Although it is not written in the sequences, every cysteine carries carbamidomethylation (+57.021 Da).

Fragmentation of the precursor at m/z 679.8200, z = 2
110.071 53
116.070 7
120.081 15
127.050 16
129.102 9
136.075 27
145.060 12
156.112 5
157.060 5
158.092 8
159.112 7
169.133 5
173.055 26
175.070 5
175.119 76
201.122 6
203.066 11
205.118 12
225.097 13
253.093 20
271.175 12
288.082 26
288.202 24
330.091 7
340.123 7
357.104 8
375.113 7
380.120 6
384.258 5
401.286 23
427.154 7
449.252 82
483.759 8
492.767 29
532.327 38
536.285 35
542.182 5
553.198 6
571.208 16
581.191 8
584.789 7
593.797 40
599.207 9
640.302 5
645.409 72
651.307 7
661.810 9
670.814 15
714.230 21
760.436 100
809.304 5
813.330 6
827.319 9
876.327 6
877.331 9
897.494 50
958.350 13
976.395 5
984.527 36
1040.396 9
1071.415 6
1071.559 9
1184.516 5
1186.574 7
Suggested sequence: [+43.0058]-EDSSHDLMLLR, secure
Modified residues: carbamylation on the N-terminus
Calculated monoisotopic mass: 1357.6296 Da
Bonds covered: 10 of 10
Source protein: Kallikrein-2 (KLK2, P20151)
Position in protein: 115-125
Taxon: Homo sapiens
Interpreted peaks: 175.119 y1, 288.202 y2, 401.286 y3, 532.327 y4, 645.409 y5, 760.436 y6, 897.494 y7, 449.252 y7^2, 984.527 y8, 492.767 y8^2, 1071.559 y9, 536.285 y9^2, 593.797 y10^2, 173.055 b1, 288.082 b2, 375.113 b3, 599.207 b5, 714.230 b6, 827.319 b7, 958.350 b8, 1184.516 b10, 158.092 y1-17, 271.175 y2-17, 384.258 y3-17, 483.759 y8-18^2, 584.789 y10-18^2, 357.104 b3-18, 581.191 b5-18, 809.304 b7-18, 145.060 a1, 571.208 a5, 670.814 parent-18^2, 157.060 internal SS-18, 175.070 internal SS, 203.066 internal DS, 225.097 internal SH, 253.093 internal HD, 340.123 internal SHD, 427.154 internal DSSH, 110.071 immonium H

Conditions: The sample originates from Homo sapiens. Experimental condition: material: urine; clinical group: healthy; extract: protein fraction (ultrafiltration retentate, digested); fraction: fraction 6; method: LC-MS/MS, Q Exactive. Fragmentation technique: HCD.